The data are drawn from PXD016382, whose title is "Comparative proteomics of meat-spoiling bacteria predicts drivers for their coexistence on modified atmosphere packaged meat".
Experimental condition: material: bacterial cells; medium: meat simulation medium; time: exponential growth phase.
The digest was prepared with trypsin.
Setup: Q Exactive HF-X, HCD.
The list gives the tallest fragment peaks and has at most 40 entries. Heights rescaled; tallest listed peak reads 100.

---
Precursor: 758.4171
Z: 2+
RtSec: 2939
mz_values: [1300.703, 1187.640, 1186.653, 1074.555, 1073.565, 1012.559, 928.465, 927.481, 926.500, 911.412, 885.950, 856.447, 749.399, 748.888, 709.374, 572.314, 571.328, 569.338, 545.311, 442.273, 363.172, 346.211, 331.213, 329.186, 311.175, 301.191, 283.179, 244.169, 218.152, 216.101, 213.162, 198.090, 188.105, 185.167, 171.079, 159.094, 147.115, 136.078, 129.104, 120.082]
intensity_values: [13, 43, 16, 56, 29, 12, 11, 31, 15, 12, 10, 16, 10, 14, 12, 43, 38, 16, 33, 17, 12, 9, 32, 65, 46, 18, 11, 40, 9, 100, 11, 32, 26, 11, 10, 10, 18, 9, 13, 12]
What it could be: {"NTIIFAFHPQ(deam)AQK": "leaning", "NTIIFAFHPQAQ(deam)K": "doubtful"}
Peak assignments for the leading candidate:
147.115  y1 +K
346.211  y3 +AQ
572.314  y5 +PQ(deam)
709.374  y6 +H
856.447  y7 +F
927.481  y8 +A
1074.555  y9 +F
1187.640  y10 +I
216.101  b2 +NT
329.186  b3 +I
442.273  b4 +I
129.104  y1-H2O
198.090  b2-H2O
311.175  b3-H2O
571.328  b5-H2O
926.500  b8-H2O
188.105  a2
301.191  a3
749.399  parent-H2O(2+)
120.082  immonium F